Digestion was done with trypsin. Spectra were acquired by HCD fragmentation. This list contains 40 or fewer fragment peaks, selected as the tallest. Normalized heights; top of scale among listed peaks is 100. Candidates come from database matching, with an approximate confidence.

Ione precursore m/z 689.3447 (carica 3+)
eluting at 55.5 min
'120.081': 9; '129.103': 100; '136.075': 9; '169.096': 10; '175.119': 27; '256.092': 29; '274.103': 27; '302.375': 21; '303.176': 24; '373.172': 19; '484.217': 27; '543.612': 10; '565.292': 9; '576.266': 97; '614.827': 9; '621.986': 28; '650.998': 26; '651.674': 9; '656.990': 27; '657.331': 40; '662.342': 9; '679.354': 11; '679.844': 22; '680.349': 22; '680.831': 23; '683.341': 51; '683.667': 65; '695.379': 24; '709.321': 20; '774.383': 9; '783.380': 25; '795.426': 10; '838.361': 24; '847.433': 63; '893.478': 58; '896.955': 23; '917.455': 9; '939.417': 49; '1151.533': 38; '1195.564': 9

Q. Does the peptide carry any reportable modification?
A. Nope.

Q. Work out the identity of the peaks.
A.
y1 +R 175.12
y2 +Q 303.18
y5 +NYE 709.32
y6 +E 838.36
y7 +T 939.42
y9 +QK 1195.56
y12²⁺ +ELQ 783.38
y13²⁺ +K 847.43
y14²⁺ +V 896.96
y15³⁺ +A 621.99
y16³⁺ +S 651.00
b3 +DSA 274.10
b4 +V 373.17
b11²⁺ 614.83
b12²⁺ +E 679.35
y12-H2O²⁺ 774.38
b3-H2O 256.09
precursor-H2O³⁺ 683.34
precursor-NH3³⁺ 683.67
immonium Y 136.08

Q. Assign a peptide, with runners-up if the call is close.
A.
  DSAVKELQQKTENYEQR - very high